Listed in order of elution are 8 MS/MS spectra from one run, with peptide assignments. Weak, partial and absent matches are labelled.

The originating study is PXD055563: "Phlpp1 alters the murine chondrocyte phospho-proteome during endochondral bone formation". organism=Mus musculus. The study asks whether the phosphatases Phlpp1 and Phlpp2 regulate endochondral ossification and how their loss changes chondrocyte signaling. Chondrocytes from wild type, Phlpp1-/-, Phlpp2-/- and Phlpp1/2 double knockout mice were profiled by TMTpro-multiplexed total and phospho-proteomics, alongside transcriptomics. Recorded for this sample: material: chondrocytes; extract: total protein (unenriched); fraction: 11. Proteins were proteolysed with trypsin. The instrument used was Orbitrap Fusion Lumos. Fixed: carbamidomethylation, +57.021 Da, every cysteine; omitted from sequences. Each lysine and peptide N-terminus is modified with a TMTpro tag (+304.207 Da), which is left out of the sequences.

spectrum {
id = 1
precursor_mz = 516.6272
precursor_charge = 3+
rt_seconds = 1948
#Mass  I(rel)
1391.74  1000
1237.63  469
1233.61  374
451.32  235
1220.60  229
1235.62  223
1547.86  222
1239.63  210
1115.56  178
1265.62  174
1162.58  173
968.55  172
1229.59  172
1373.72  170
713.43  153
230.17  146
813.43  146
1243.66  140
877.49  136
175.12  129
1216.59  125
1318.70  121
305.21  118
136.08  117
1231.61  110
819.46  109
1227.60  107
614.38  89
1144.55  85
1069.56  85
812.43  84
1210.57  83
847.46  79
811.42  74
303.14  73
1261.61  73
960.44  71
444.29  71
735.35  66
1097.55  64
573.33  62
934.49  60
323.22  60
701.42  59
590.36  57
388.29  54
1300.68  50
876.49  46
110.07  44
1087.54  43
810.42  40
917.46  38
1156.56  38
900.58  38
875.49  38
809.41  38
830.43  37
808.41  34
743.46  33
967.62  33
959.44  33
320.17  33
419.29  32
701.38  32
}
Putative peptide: REQESYK
Certainty: very strong
Matched intensity: 21%
Fragment matches: 136.08: imm Y, 305.21: cleaved tag, 451.32: y1, 573.33: b2-NH3, 590.36: b2, 614.38: y2, 701.38: b3-NH3, 701.42: y3, 813.43: y4-NH3, 819.46: a4, 830.43: b4-NH3, 847.46: b4, 917.46: b5-NH3, 934.49: b5, 1069.56: a6, 1097.55: b6, 1547.86: precursor

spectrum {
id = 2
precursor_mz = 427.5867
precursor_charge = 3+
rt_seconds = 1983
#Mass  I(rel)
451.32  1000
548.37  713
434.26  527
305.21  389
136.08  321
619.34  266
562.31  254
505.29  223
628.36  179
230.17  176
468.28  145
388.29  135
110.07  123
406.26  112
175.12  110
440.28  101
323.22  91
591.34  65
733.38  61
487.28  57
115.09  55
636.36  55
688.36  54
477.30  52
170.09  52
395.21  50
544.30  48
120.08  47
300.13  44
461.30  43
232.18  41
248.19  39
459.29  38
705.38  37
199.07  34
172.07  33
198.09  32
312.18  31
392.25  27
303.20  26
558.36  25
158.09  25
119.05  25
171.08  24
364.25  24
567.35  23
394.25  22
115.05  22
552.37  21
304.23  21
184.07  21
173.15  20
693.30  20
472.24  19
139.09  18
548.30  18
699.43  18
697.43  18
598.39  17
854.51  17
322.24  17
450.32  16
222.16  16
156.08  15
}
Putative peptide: EAGGNPK
Certainty: very strong
Matched intensity: 61%
Fragment matches: 115.05: internal-GG, 172.07: internal-GN, 305.21: cleaved tag, 406.26: a1, 434.26: b1, 451.32: y1, 477.30: a2, 487.28: b2-H2O, 505.29: b2, 544.30: b3-H2O, 548.37: y2, 562.31: b3, 591.34: a4, 619.34: b4, 705.38: a5, 733.38: b5

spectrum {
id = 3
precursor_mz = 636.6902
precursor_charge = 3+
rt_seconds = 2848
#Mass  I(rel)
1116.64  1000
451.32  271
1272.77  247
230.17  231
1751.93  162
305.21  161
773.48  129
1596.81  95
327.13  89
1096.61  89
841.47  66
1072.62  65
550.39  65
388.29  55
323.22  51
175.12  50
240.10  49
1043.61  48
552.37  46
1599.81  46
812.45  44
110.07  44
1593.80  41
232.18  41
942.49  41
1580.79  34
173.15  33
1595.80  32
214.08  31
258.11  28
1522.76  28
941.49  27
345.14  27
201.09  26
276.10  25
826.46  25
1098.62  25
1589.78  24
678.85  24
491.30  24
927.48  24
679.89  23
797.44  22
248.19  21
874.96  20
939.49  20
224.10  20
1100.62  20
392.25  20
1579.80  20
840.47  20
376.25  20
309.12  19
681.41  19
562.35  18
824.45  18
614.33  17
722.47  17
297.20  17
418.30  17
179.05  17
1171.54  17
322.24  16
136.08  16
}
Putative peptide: KEDDMETK
Certainty: strong
Matched intensity: 18%
Fragment matches: 305.21: cleaved tag, 451.32: y1, 491.30: b3^2, 552.37: y2, 614.33: b5^2, 678.85: b6^2, 681.41: y3, 812.45: y4, 927.48: y5, 1096.61: b4, 1171.54: y7

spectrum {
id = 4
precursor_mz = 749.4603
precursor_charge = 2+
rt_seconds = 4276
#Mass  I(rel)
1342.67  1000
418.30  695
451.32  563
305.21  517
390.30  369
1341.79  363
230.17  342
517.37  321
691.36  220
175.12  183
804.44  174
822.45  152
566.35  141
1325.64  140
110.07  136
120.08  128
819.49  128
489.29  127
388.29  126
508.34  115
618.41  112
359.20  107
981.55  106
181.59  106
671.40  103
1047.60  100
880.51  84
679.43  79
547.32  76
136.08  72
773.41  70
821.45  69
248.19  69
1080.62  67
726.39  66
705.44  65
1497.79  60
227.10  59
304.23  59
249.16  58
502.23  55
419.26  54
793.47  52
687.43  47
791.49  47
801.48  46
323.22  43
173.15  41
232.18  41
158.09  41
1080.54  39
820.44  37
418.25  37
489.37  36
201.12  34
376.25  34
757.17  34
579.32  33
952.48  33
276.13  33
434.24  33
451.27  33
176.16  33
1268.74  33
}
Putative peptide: IVTSNLDK
Certainty: very strong
Matched intensity: 42%
Fragment matches: 305.21: cleaved tag, 390.30: a1, 418.30: b1, 451.32: y1, 489.37: a2, 517.37: b2, 566.35: y2, 618.41: b3, 679.43: y3, 687.43: b4-H2O, 705.44: b4, 791.49: a5, 793.47: y4, 801.48: b5-H2O, 819.49: b5, 880.51: y5, 981.55: y6, 1047.60: b7, 1080.62: y7
Likely interfering peptide: NAGPEFQYIR (2+, m/z 749.90): 175.12: y1, 451.27: y3, 547.32: b3, 579.32: y4, 726.39: y5, 773.41: b5, 952.48: y7, 1080.54: y9

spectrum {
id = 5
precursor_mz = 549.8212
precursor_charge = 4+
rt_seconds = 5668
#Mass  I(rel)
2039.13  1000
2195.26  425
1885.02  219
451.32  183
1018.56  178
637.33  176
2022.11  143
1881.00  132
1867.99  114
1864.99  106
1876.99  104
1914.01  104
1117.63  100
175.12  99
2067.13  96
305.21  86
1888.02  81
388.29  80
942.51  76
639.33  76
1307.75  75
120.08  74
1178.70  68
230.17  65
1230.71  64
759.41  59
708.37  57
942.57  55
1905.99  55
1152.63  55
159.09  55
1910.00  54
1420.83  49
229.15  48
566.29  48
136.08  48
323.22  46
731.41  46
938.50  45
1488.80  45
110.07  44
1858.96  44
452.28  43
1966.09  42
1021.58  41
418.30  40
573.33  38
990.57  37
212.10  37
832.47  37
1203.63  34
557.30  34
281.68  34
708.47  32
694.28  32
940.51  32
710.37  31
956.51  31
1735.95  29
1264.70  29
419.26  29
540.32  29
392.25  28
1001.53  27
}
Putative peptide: REWLEVLEETKR
Certainty: very strong
Matched intensity: 20%
Fragment matches: 159.09: imm W, 175.12: y1, 305.21: cleaved tag, 419.26: y4^2, 540.32: y6^2, 573.33: b2-NH3, 708.47: y3, 759.41: b3-NH3, 990.57: a5, 1001.53: b5-NH3, 1018.56: b5, 1117.63: b6, 1178.70: y7, 1230.71: b7, 1307.75: y8, 1420.83: y9, 1488.80: b9, 1735.95: y11

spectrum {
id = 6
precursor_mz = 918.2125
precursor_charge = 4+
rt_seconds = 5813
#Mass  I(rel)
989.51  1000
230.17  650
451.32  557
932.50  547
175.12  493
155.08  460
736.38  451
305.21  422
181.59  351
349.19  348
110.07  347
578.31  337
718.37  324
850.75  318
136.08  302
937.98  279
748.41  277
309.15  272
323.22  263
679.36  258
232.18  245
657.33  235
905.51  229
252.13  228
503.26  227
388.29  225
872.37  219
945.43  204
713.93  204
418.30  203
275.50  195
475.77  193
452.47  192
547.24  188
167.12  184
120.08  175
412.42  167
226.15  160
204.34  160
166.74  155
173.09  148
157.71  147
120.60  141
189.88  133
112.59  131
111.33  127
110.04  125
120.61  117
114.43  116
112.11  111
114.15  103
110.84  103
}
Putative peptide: SGETGPVGPPGSPGPPGPPGPPGPGIDM[+15.9949]SAFAGLGQR
Certainty: weak
Fragment matches: 120.08: imm F, 175.12: y1, 252.13: internal-GPP, 305.21: cleaved tag, 309.15: internal-GPPG, 349.19: internal-PGPP, 503.26: internal-PGPPGP, 578.31: b3, 679.36: b4, 718.37: b5-H2O, 736.38: b5, 748.41: y7, 932.50: b7, 989.51: b8

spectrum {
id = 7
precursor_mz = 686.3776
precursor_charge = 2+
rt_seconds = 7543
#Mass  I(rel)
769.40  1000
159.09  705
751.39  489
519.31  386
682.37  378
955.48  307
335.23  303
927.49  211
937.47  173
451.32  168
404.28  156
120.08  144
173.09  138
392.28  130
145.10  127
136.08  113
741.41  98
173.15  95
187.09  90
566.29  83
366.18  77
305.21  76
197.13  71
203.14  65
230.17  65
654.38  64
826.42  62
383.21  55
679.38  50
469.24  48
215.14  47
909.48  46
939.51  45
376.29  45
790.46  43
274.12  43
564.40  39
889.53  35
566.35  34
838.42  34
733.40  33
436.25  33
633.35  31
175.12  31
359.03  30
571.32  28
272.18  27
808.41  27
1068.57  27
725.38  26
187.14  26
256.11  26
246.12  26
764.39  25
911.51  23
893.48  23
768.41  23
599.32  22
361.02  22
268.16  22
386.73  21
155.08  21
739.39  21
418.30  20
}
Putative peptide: VDYSWLTAL
Certainty: very strong
Matched intensity: 69%
Fragment matches: 136.08: imm Y, 145.10: internal-TA-CO, 155.08: internal-TA-H2O, 159.09: imm W, 173.09: internal-TA, 187.14: internal-LT-CO, 197.13: internal-LT-H2O, 203.14: y2, 215.14: internal-LT, 246.12: internal-SW-CO, 256.11: internal-SW-H2O, 274.12: internal-SW, 305.21: cleaved tag, 376.29: a1, 404.28: b1, 519.31: b2, 654.38: a3, 682.37: b3, 741.41: a4, 751.39: b4-H2O, 769.40: b4, 927.49: a5, 937.47: b5-H2O, 955.48: b5, 1068.57: b6

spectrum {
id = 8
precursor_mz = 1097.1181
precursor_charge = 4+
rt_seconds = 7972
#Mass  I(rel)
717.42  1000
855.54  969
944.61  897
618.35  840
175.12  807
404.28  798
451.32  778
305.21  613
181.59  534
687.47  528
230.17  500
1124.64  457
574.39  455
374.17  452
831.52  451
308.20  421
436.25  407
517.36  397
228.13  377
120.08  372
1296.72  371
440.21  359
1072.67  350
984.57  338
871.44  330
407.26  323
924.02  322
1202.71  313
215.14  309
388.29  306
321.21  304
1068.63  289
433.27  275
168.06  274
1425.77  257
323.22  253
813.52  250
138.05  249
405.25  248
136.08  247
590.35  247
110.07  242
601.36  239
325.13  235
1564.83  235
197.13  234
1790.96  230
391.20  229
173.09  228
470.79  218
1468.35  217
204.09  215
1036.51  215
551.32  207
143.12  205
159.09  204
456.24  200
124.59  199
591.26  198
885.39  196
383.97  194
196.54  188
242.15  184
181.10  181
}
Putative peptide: VLGISGLQELTLENLEVTGTAPPPLLEATGPDLNILNLR
Certainty: strong
Matched intensity: 38%
Fragment matches: 175.12: y1, 305.21: cleaved tag, 308.20: internal-PPL, 404.28: b1, 405.25: internal-PPPL, 440.21: internal-PDLN, 456.24: internal-NLEV, 517.36: b2, 574.39: b3, 687.47: b4, 813.52: b6-H2O, 831.52: b6, 855.54: y7, 944.61: b7, 1072.67: b8, 1124.64: y10, 1296.72: y12, 1425.77: y13